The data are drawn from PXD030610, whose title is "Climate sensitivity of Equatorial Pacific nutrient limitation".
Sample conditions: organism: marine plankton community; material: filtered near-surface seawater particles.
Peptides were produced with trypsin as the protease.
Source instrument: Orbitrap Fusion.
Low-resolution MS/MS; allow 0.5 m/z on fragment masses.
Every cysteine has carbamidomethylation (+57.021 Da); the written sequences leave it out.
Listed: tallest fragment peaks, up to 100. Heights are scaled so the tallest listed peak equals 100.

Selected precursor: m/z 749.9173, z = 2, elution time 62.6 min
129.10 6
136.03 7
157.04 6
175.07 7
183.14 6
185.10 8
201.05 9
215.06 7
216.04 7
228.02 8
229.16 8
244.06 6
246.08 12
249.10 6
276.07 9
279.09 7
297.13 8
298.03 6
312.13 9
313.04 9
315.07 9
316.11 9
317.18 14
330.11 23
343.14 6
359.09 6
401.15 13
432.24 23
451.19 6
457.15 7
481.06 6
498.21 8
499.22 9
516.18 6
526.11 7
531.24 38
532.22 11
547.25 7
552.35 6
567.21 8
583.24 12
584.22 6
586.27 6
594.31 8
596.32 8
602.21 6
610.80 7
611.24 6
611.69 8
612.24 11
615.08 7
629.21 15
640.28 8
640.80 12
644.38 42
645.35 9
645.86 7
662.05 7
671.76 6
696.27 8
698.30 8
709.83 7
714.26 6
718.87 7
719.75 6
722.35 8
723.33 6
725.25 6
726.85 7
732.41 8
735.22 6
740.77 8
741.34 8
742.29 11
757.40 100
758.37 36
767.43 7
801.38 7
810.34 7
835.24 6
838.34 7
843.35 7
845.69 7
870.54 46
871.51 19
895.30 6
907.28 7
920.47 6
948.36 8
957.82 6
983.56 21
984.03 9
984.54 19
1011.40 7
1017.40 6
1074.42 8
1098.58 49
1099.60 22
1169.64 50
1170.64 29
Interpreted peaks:
y1 +R	175.07
y2 +A	246.08
y3 +A	317.18
y4 +D	432.24
y5 +V	531.24
y6 +L	644.38
y7 +L	757.40
y8 +I	870.54
y9 +L	983.56
y10 +D	1098.58
y11 +A	1169.64
b3 +NSQ	330.11
b4 +A	401.15
b5 +D	516.18
b6 +L	629.21
b7 +I	742.29
y1-H2O	157.04
y2-H2O	228.02
b2-NH3	185.10
b3-H2O	312.13
b3-NH3	313.04
b5-H2O	498.21
b5-NH3	499.22
b6-H2O	611.24
b6-NH3	612.24
b7-NH3	725.25
b8-NH3	838.34
y5 13C	532.22
y6 13C	645.35
y7 13C	758.37
y8 13C	871.51
y10 13C	1099.60
y11 13C	1170.64
Potential peptides:
1) NSQADLILLVDAAR, almost certain, 99%
PTMs: none; Monoisotopic mass: 1497.8151 Da; Error: +3.3 ppm; Explained intensity: 58%; Precursor neutral mass: 1497.820 Da; Stretches of unproven order: N1-Q3